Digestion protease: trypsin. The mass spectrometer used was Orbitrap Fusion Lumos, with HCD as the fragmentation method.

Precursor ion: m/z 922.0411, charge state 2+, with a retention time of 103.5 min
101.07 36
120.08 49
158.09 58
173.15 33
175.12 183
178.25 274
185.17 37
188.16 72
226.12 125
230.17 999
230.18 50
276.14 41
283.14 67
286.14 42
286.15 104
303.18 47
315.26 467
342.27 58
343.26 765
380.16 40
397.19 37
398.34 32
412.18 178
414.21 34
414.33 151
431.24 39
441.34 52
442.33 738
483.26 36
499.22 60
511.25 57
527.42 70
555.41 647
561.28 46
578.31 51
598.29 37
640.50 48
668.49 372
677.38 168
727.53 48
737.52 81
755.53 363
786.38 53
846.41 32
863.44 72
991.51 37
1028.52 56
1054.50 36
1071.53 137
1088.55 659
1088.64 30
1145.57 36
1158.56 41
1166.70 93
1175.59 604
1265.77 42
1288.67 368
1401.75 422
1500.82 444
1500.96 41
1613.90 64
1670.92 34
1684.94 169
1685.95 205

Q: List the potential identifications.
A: (tmt)-IVLLSPQGEVFQQR
ID confidence: 99%

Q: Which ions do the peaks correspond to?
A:
- 230.17: cleaved tag
- 343.26: b1
- 442.33: b2
- 1088.55: y9
- 555.41: b3
- 1175.59: y10
- 315.26: a1
- 1500.82: y13
- 1401.75: y12
- 668.49: b4
- 1288.67: y11
- 755.53: b5
- 175.12: y1
- 412.18: internal PQGE
- 677.38: y5
- 414.33: a2
- 1071.53: y9-NH3
- 226.12: internal PQ
- 286.15: y2-NH3
- 1166.70: b9
- 737.52: b5-H2O
- 863.44: y7
- 527.42: a3
- 283.14: internal PQG
- 158.09: y1-NH3
- 511.25: internal PQGEV
- 578.31: y4
- 120.08: immonium F
- 727.53: a5
- 640.50: a4
- 303.18: y2
- 561.28: y4-NH3
- 286.14: internal GEV
- 1265.77: b10
- 1158.56: y10-NH3
- 276.14: internal FQ
- 431.24: y3
- 991.51: y8
- 101.07: immonium Q
- 414.21: y3-NH3
- 846.41: y7-NH3

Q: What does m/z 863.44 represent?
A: m/z 863.44, ion y7, the last 7 residues (GEVFQQR), charge 1+.

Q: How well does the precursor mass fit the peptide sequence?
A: Theoretical m/z 922.0356; mass error +6.0 ppm.

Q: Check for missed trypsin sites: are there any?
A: None were missed.

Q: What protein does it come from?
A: tRNA (guanine-N(1)-)-methyltransferase (trmD, Q24UA9), residues 82 to 95.